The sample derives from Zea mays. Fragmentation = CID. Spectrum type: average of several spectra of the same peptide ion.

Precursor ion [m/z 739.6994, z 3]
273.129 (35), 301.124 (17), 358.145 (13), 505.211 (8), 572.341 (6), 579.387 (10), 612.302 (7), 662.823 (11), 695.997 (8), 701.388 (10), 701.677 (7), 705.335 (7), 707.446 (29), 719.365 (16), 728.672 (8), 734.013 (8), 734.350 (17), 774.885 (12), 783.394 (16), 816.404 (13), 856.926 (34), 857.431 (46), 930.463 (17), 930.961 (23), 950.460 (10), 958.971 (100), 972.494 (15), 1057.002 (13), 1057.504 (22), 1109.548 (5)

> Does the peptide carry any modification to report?
No reportable modification.

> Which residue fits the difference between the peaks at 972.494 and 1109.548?
Gap 137.054: histidine (H), residue mass 137.059.

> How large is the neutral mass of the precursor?
Applying (m/z − 1.00728) × 3 yields 2216.076 Da.

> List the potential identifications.
  NWGFFQLTNHGVDEAVVQR, 99%

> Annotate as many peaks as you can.
a2 at 273.129, b2 at 301.124, b3 at 358.145, b4 at 505.211, y5 at 572.341, y11^2 at 612.302, y12^2 at 662.823, y6 at 701.388, y18^3 at 701.677, y13^2 at 719.365, parent-NH3^3 at 734.013, parent-NH3^3 iso1 at 734.350, y14-NH3^2 at 774.885, y14^2 at 783.394, y7 at 816.404, y15^2 at 856.926, y15^2 iso1 at 857.431, y16^2 at 930.463, y16^2 iso1 at 930.961, y17-NH3^2 at 950.460, y17^2 at 958.971, y9 at 972.494, y10 at 1109.548